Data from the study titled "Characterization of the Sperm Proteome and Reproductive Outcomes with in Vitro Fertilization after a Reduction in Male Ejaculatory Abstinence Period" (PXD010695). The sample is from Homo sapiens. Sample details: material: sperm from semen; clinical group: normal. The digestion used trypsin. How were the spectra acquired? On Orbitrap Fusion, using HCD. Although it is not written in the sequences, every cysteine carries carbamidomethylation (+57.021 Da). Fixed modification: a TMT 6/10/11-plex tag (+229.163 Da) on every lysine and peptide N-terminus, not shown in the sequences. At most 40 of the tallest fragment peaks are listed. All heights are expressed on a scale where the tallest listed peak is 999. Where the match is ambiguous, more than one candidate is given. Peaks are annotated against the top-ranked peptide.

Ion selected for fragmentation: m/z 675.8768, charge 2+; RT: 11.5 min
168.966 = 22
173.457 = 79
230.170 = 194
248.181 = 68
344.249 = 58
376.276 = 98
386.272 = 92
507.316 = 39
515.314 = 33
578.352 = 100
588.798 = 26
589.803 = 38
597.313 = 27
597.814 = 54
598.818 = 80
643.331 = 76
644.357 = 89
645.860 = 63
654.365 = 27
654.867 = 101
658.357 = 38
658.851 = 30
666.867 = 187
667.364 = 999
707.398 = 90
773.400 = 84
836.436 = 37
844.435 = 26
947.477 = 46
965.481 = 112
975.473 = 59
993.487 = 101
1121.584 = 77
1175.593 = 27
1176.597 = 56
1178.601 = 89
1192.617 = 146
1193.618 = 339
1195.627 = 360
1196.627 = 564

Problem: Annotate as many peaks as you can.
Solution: {"intact tag": 230.170, "y(1)": 376.276, "b(1)": 386.272, "y(2)": 507.316, "b(2)": 515.314, "y(3)": 578.352, "b(3)": 644.357, "prec-18^2": 666.867, "prec-17^2": 667.364, "y(4)": 707.398, "b(4)": 773.400, "y(5)": 836.436, "b(5)": 844.435, "y(6)-18": 947.477, "y(6)": 965.481, "b(6)": 975.473}

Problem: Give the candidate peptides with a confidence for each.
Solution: REEEAMK [0.99]

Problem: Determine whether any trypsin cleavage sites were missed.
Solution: 1, namely after R1.

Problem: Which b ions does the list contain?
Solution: b1, b2, b3, b4, b5 and b6.